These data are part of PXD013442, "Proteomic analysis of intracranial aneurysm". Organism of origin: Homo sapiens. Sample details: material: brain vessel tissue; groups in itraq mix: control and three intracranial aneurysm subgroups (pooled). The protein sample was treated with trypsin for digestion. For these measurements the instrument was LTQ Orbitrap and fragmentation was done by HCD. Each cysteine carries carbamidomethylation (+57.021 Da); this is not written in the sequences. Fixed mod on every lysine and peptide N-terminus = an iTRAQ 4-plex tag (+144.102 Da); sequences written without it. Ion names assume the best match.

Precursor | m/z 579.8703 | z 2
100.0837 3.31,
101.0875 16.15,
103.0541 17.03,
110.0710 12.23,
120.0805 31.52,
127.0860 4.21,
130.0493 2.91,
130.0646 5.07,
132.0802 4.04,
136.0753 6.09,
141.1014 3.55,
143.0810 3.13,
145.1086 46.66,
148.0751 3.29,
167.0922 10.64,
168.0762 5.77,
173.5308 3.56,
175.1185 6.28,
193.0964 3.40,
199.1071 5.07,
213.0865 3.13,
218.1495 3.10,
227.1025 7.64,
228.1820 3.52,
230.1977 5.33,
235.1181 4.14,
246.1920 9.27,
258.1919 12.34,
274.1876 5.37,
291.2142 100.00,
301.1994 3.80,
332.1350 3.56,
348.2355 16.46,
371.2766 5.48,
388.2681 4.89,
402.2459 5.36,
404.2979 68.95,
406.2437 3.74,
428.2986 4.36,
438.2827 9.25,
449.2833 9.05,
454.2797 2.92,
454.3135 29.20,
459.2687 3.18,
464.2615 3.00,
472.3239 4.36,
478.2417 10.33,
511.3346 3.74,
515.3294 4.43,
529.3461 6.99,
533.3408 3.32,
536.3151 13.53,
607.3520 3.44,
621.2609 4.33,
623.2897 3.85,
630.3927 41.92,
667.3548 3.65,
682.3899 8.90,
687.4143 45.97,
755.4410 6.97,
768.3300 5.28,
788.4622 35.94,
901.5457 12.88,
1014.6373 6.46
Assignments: 291.2142 y1 +K, 404.2979 y2 +I, 533.3408 y3 +E, 630.3927 y4 +P, 687.4143 y5 +G, 788.4622 y6 +T, 901.5457 y7 +I, 258.1919 b1 +I, 371.2766 b2 +I, 472.3239 b3 +T, 529.3461 b4 +G, 755.4410 b6 +PE, 274.1876 y1-NH3, 515.3294 y3-H2O, 454.3135 b3-H2O, 511.3346 b4-H2O, 230.1977 a1, 199.1071 internal PE-CO, 227.1025 internal PE, 145.1086 tag ion
Rank 1: IITGPEIK
How sure: near certain, 99%
Mods: only the fixed ones | Mass error: -0.3 ppm | Bond coverage: 7 of 7 | Protein: Periostin (POSTN, Q15063) | Organism: Homo sapiens | Neutral mass: 1157.726 Da